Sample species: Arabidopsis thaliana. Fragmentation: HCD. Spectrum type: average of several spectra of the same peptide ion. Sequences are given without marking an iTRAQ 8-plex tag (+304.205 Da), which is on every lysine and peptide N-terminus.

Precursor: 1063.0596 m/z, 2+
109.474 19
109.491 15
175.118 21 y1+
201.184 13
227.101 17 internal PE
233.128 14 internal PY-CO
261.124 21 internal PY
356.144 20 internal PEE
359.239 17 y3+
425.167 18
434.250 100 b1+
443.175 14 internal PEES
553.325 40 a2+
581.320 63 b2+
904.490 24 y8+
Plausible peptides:
1) EFVPEESVPYVGEALR (probable)
Molecular formula: C90[13C]7H149N22[15N]O30
Explained intensity: 84%
Backbone bonds with an ion: 5 of 15
Protein: Uroporphyrinogen decarboxylase 2, chloroplastic (HEME2, O22886)
Residues whose order the peaks leave open: V3-V8, P9-E13, A14-L15